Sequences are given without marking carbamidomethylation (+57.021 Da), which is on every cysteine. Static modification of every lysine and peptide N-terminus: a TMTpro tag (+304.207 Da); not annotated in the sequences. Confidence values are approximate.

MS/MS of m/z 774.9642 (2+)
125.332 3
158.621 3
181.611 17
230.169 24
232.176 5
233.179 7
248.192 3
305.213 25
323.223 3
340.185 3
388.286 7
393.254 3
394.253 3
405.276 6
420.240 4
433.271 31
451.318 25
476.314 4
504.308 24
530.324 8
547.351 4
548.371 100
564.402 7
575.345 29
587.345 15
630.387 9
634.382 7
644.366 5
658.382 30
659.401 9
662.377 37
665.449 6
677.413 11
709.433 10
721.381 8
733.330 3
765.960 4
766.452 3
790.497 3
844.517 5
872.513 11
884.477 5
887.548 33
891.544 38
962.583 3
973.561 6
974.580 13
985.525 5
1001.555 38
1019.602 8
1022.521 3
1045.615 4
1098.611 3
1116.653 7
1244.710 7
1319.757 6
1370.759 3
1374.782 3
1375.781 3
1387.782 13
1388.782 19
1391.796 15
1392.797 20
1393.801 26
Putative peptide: QAASPLEPK, secure, 99%
PTMs: only the fixed ones
Chemical formula: C57[13C]14H119N13[15N]4O20
Error: -1.9 ppm
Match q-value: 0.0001
From protein: Nuclear mitotic apparatus protein 1 (NUMA1, Q14980)
Protein positions: 268-276
Protein's organism: Homo sapiens
Observed mass: 1547.914 Da
Order not fixed by the main ion series: none
Annotated peaks:
125.332 3 unassigned
158.621 3 unassigned
181.611 17 unassigned
230.169 24 unassigned
232.176 5 unassigned
233.179 7 unassigned
248.192 3 unassigned
305.213 25 intact tag
323.223 3 unassigned
340.185 3 int. PLE
388.286 7 unassigned
393.254 3 unassigned
394.253 3 unassigned
405.276 6 a_1+
420.240 4 unassigned
433.271 31 b_1+
451.318 25 y_1+
476.314 4 a_2+
504.308 24 b_2+
530.324 8 unassigned
547.351 4 a_3+
548.371 100 y_2+
564.402 7 unassigned
575.345 29 b_3+
587.345 15 unassigned
630.387 9 unassigned
634.382 7 a_4+
644.366 5 b_4-H2O+
658.382 30 unassigned
659.401 9 y_3-H2O+
662.377 37 b_4+
665.449 6 unassigned
677.413 11 y_3+
709.433 10 unassigned
721.381 8 unassigned
733.330 3 unassigned
765.960 4 prec-H2O++
766.452 3 prec-NH3++
790.497 3 y_4+
844.517 5 a_6+
872.513 11 b_6+
884.477 5 unassigned
887.548 33 y_5+
891.544 38 unassigned
962.583 3 unassigned
973.561 6 a_7+
974.580 13 y_6+
985.525 5 unassigned
1001.555 38 b_7+
1019.602 8 unassigned
1022.521 3 unassigned
1045.615 4 y_7+
1098.611 3 b_8+
1116.653 7 y_8+
1244.710 7 unassigned
1319.757 6 unassigned
1370.759 3 unassigned
1374.782 3 unassigned
1375.781 3 unassigned
1387.782 13 unassigned
1388.782 19 unassigned
1391.796 15 unassigned
1392.797 20 unassigned
1393.801 26 unassigned

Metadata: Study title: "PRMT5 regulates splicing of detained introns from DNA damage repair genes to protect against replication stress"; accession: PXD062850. Source species: Homo sapiens. Sample conditions: material: Merkel cell carcinoma cells. Digestion: trypsin. Mass spectrometer Orbitrap Eclipse, fragmentation HCD.